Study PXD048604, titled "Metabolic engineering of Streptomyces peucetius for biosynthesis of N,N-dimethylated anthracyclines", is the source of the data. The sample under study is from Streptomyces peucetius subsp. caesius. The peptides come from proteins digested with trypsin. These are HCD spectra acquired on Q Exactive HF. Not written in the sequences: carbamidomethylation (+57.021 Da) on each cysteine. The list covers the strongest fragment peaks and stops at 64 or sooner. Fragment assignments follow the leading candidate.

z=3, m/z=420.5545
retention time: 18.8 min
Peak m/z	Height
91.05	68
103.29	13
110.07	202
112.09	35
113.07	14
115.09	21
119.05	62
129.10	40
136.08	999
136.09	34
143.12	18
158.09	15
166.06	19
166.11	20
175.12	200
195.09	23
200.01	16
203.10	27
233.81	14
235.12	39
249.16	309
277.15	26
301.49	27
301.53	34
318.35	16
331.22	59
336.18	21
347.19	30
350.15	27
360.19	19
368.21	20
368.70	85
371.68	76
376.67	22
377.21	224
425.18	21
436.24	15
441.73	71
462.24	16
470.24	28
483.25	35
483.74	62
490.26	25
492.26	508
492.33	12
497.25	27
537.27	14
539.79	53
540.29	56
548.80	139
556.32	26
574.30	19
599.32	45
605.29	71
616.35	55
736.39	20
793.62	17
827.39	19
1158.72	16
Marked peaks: 136.08 immonium Y | 492.26 y8 2+ | 249.16 a2 | 377.21 y6 2+ | 110.07 immonium H | 175.12 y1 | 548.80 y9 2+ | 368.70 y6-NH3 2+ | 441.73 y7 2+ | 483.74 y8-NH3 2+ | 331.22 y2 | 540.29 y9-NH3 2+ | 616.35 y5 | 539.79 y9-H2O 2+ | 599.32 y5-NH3 | 483.25 y8-H2O 2+ | 112.09 immonium R-NH3 | 277.15 b2 | 195.09 int. HG | 368.21 y6-H2O 2+ | 166.11 y2 2+ | 736.39 y6-NH3 | 360.19 b3-H2O | 158.09 y1-NH3
Rank 1: YLTEHGVERR (prob. 99%)
Chemical formula: C54H86N18O17; Calculated monoisotopic mass: 1258.6418 Da; Precursor mass error: -0.1 ppm; Cleavages seen: 7 of 9; From protein: Aconitate hydratase (acnA, A0ABY6IE04); Protein positions: 709-718; Organism: Streptomyces peucetius